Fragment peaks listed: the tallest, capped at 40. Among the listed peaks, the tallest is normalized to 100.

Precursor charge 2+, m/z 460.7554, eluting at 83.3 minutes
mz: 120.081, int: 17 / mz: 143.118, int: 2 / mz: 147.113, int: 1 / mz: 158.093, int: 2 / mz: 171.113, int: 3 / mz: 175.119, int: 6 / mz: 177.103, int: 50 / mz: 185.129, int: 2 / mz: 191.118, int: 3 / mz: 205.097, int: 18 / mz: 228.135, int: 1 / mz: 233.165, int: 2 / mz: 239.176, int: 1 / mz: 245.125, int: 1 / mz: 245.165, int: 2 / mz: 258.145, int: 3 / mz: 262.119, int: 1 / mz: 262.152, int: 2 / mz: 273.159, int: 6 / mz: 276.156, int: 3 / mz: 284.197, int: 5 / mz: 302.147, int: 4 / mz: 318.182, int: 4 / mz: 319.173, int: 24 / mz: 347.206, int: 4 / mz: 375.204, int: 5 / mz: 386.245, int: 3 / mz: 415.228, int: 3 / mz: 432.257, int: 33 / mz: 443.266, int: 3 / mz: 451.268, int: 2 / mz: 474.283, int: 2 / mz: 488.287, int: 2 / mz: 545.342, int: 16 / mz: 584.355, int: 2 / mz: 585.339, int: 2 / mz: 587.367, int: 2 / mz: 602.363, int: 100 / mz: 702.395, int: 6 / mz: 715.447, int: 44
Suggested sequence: AFDIIWR
Match probability: 0.90
Molecular formula: C45H65N11O10
Calculated mass: 919.4916 Da
Intensity explained: 10%
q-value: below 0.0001
Fragment assignments:
mz: 120.081, int: 17 [immonium F] / mz: 143.118, int: 2 [?] / mz: 147.113, int: 1 [?] / mz: 158.093, int: 2 [y1-NH3] / mz: 171.113, int: 3 [?] / mz: 175.119, int: 6 [y1] / mz: 177.103, int: 50 [?] / mz: 185.129, int: 2 [?] / mz: 191.118, int: 3 [a2] / mz: 205.097, int: 18 [?] / mz: 228.135, int: 1 [?] / mz: 233.165, int: 2 [?] / mz: 239.176, int: 1 [?] / mz: 245.125, int: 1 [?] / mz: 245.165, int: 2 [?] / mz: 258.145, int: 3 [?] / mz: 262.119, int: 1 [?] / mz: 262.152, int: 2 [?] / mz: 273.159, int: 6 [?] / mz: 276.156, int: 3 [?] / mz: 284.197, int: 5 [?] / mz: 302.147, int: 4 [?] / mz: 318.182, int: 4 [?] / mz: 319.173, int: 24 [?] / mz: 347.206, int: 4 [?] / mz: 375.204, int: 5 [?] / mz: 386.245, int: 3 [?] / mz: 415.228, int: 3 [?] / mz: 432.257, int: 33 [?] / mz: 443.266, int: 3 [?] / mz: 451.268, int: 2 [?] / mz: 474.283, int: 2 [y3] / mz: 488.287, int: 2 [?] / mz: 545.342, int: 16 [?] / mz: 584.355, int: 2 [?] / mz: 585.339, int: 2 [?] / mz: 587.367, int: 2 [y4] / mz: 602.363, int: 100 [?] / mz: 702.395, int: 6 [y5] / mz: 715.447, int: 44 [?]
Likely co-fragmented peptide: GFLGLLGSR (2+), giving b2 205.097, y2 262.152, b3 318.182, y3 319.173, b4 375.204, y4 432.257, b5 488.287, y5 545.342, y6 602.363, y7 715.447

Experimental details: The origin of the sample is Moorella thermoacetica ATCC 39073. Sample details: strain: ATCC 39073. Protease used: trypsin. Fragmentation was carried out by HCD, with Orbitrap Fusion Lumos as the instrument.